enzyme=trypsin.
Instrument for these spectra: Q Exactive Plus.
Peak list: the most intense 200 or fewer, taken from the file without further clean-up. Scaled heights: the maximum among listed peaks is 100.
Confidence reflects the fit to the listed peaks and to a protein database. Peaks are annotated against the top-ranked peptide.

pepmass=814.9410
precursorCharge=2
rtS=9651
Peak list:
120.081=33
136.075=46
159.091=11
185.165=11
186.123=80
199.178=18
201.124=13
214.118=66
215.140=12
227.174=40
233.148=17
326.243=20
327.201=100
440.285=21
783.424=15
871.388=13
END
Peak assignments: 186.123 = a2 | 199.178 = LI-CO internal | 214.118 = b2 | 215.140 = y2-H2O | 227.174 = LI internal | 233.148 = y2 | 326.243 = VLI internal | 327.201 = b3 | 440.285 = b4 | 783.424 = b7
Top candidate: NVLIVEDIIDTGNTL (confidence 90%)
PTMs: none; Formula: C71H121N17O26; Share of listed intensity explained: 75%; Cleavages seen: 5 of 14; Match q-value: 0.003; Protein match: Hypoxanthine phosphoribosyltransferase (PBANKA_1210800, A0A509AN79); Location: 139-153; Taxon: Plasmodium berghei; Measured neutral mass: 1627.867 Da